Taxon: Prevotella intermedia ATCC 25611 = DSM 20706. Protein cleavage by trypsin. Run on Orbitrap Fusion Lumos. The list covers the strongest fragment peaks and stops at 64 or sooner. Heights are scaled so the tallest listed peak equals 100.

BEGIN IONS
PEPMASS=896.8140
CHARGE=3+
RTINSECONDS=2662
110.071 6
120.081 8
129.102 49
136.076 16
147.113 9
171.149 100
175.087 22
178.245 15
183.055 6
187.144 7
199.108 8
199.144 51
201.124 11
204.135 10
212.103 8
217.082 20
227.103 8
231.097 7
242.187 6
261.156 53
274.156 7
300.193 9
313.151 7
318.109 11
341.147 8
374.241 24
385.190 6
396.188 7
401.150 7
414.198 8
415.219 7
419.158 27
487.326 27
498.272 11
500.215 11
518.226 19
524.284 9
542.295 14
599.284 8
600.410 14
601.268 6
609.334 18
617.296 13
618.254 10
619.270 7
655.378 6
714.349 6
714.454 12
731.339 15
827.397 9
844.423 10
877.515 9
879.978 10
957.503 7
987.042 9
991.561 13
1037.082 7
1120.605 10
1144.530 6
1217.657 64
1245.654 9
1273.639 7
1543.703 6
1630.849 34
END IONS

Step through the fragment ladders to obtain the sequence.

The neutral mass calculated from the precursor m/z 896.8140 and charge 3+ is 2687.420 Da.

y-ion series, C-terminus onward, starting at 19.018 (water plus a proton):
y1 147.113: +128.095 = K
y2 204.135: +57.022 = G
y3 261.156: +57.021 = G
y4 374.241: +113.085 = L/I
y5 487.326: +113.085 = L/I
y6 600.410: +113.084 = L/I
y7 714.454: +114.044 = N
y8 877.515: +163.061 = Y
y9 991.561: +114.046 = N
y10 1120.605: +129.044 = E
y11 1217.657: +97.052 = P
y 1630.849: +413.192 = an unresolved gap
The last y ion falls 1057.58 short of MH+, which corresponds to an unresolved gap

For the b series, read from the N-terminus and start from a proton (1.007):
b2 199.144: +198.137 = a mass that would fit V + V
b3 300.193: +101.049 = T
b4 415.219: +115.026 = D
b 617.296: +202.077 = a gap (could be A + M, or D + S, or T + T, in either order)

Across the two ladders, b 617.296 to the complement of y 1630.849: 441.29 = an unresolved gap

These steps get as far as <198.137>TD<202.077><441.29><413.192>PENYNLLLGGK, leaving the gaps open. L is written for L/I.

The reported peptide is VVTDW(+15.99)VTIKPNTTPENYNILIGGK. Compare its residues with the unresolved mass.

VV accounts for the 198.137 gap (calc. 198.137).
W(+15.99) accounts for the 202.077 gap (calc. 202.074).
VTIK accounts for the 441.29 gap (calc. 441.295).
PNTT accounts for the 413.192 gap (calc. 413.191).
Calculated mass 2687.417 Da; observed 2687.420 Da.

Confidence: fairly high, 90%
Ions assigned: y1+ (147.113) | y2+ (204.135) | y3+ (261.156) | y4+ (374.241) | y5+ (487.326) | y6+ (600.410) | y7+ (714.454) | y8+ (877.515) | y9+ (991.561) | y10+ (1120.605) | y11+ (1217.657) | y11++ (609.334) | y15+ (1630.849) | y16++ (879.978) | y18++ (987.042) | y22++ (1245.654) | b2+ (199.144) | b3+ (300.193) | b4+ (415.219) | b5+ (617.296) | y1-H2O+ (129.102) | b5-H2O+ (599.284) | a2+ (171.149) | internal TP (199.108) | internal VT (201.124) | internal PN (212.103) | internal TD (217.082) | internal PE (227.103) | internal IK (242.187) | internal PNT (313.151) | internal DW(+15.99) (318.109) | internal PEN (341.147) | internal TDW(+15.99)-H2O (401.150) | internal PNTT (414.198) | internal TDW(+15.99) (419.158) | internal VTDW(+15.99) (518.226) | internal PENYN (618.254) | internal PENYNI (731.339) | imm. Y (136.076)